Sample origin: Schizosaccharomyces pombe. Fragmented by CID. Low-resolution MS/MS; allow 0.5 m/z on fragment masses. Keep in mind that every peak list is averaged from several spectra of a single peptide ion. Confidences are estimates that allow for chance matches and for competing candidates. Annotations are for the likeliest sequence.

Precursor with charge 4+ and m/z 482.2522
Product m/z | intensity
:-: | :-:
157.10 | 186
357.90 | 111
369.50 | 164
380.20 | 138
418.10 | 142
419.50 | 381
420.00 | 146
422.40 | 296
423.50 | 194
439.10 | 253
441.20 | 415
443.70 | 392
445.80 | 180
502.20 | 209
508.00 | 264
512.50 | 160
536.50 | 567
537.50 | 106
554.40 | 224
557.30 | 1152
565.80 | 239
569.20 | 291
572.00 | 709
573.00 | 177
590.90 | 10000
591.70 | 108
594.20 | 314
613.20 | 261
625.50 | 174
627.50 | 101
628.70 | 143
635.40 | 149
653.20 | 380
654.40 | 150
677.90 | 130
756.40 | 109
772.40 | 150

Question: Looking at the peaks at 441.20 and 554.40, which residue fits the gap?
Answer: The spacing of 113.20 matches leucine or isoleucine (L/I), whose residue mass is 113.08.

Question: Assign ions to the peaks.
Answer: {"441.20": "y3", "554.40": "y4", "422.40": "y7^2+", "572.00": "y10^2+", "557.30": "y14^3+", "590.90": "y15^3+", "653.20": "b6-18"}

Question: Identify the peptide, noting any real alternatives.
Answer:
1. GVTFEHIALDAFALHER | 99%

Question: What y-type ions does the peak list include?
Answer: y3, y4, y7, y10, y14 and y15.

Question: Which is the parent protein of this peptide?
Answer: Glutamate synthase [NADH] (glt1, Q9C102), residues 832 to 848.